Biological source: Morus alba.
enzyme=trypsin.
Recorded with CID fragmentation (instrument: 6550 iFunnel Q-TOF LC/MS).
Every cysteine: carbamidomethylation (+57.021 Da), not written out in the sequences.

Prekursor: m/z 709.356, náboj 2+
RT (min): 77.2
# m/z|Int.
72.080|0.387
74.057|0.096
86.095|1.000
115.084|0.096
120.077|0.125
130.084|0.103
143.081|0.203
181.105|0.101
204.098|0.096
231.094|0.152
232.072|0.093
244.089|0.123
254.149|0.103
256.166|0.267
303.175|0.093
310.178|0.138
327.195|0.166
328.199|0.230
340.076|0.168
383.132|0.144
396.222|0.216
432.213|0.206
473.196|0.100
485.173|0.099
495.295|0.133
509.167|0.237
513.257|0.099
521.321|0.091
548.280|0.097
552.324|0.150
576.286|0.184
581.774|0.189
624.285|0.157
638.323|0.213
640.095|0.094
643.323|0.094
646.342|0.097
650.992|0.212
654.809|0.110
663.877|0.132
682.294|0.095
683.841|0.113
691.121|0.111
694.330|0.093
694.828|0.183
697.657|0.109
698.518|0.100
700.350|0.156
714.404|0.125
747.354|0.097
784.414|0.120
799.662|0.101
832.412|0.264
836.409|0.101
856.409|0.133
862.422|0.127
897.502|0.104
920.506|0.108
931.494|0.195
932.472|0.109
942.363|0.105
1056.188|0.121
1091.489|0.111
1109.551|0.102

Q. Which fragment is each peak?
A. 303.175 -> y2 +QR, 432.213 -> y3 +E, 646.342 -> y5 +TL, 832.412 -> y7 +GE, 931.494 -> y8 +V, 581.774 -> y10++ +AC, 638.323 -> y11++ +I, 143.081 -> b1 +[+43.0058]-V, 256.166 -> b2 +I, 643.323 -> b6, 700.350 -> p-H2O++, 72.080 -> imm. V, 86.095 -> imm. L/I

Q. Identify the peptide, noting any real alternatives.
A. [+43.0058]-VIACVGETLEQR, highly likely

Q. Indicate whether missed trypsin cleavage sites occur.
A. None present.